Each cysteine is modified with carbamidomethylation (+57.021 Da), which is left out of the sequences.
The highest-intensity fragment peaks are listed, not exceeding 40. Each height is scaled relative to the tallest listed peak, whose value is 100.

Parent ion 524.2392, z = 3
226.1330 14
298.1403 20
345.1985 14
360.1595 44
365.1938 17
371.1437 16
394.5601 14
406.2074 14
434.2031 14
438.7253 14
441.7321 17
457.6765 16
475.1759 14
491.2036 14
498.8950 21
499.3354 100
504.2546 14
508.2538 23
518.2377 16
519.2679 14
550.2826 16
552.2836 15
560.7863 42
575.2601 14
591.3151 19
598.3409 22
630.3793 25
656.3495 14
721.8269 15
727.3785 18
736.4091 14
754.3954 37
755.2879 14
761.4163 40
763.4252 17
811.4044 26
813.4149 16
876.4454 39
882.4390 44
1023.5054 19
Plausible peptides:
#1 GYDDPFDMMPVKR [99%]
PTMs: none
Molecular formula: C69H103N17O21S2
Calculated monoisotopic mass: 1569.6956 Da
Precursor error: +0.1 ppm
Share of listed intensity explained: 33%
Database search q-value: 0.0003
Precursor neutral mass: 1569.696 Da
Order not shown by the fragments: G1-D4, P10-R13
Fragment annotation:
- 438.73: y7²⁺
- 499.34: y4
- 518.24: prec-H2O³⁺
- 560.79: y9²⁺
- 630.38: y5
- 761.42: y6
- 876.45: y7
- 1023.51: y8

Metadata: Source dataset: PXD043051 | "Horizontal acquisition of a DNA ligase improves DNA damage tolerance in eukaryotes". In terms of species, the sample is from Adineta vaga. The sample: material: whole animal soluble protein extract. The proteins had been digested by trypsin. Measured on timsTOF Pro.